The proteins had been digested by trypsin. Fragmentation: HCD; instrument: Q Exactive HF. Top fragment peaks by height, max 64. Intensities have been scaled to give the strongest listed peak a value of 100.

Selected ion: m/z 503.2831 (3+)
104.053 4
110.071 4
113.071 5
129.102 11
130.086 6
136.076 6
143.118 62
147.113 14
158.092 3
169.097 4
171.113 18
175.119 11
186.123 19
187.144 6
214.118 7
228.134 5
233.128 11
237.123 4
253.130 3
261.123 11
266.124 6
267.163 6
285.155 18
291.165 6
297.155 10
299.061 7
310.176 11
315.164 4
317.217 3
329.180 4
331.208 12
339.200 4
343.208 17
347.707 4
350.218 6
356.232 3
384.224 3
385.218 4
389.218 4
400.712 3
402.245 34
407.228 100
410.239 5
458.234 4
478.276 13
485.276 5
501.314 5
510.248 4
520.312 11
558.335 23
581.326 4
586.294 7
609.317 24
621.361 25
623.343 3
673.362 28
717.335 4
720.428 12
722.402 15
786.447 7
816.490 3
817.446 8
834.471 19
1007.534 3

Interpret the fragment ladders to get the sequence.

With m/z 503.2831 and charge 3+, the precursor has a neutral mass of 1506.827 Da.

y series | from C-terminus | start H2O + H+ (19.018):
y1 175.119: +156.101 = R
y ion 331.208: +156.089 = a gap that could be R, or G + V
y ion 402.245: +71.037 = A
y ion 501.314: +99.069 = V
y ion 558.335: +57.021 = G
y ion 673.362: +115.027 = D
y ion 786.447: +113.085 = L/I
Interval from the last y ion to the full peptide (MH+): 721.39 = a gap, left open

Series: b; read from: N-terminus; start: a proton (1.007):
b ion 350.218: +349.211 = a gap, left open
b ion 478.276: +128.058 = Q
b ion 609.317: +131.041 = M
b ion 722.402: +113.085 = L/I
b ion 1007.534: +285.132 = a gap that could be E + R, or V + W

Sequence with mass gaps: <349.211>QMLLDGVA<156.089>R. L = Leu or Ile.

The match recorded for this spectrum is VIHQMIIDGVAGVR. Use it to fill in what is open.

349.211: VIH, 349.211 by calculation
156.089: GV, 156.090 by calculation
Whole peptide: calculated 1506.834 Da, measured 1506.827.

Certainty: 99%
Explained peaks:
m/z 175.119: y1 +R
m/z 331.208: y3 +GV
m/z 402.245: y4 +A
m/z 501.314: y5 +V
m/z 558.335: y6 +G
m/z 673.362: y7 +D
m/z 786.447: y8 +I
m/z 350.218: b3 +VIH
m/z 478.276: b4 +Q
m/z 609.317: b5 +M
m/z 722.402: b6 +I
m/z 1007.534: b9 +IDG
m/z 158.092: y1-NH3
m/z 385.218: y4-NH3
m/z 581.326: a5
m/z 228.134: int. GVA
m/z 510.248: int. IHQM
m/z 104.053: immonium M
m/z 110.071: immonium H
Likely interfering peptide: GLNVTIPYK (2+), giving y1 147.113, b2 171.113, b3 285.155, y2 310.176, b4 384.224, y3 407.228, y4 520.312, y5 621.361, y6 720.428, y7 834.471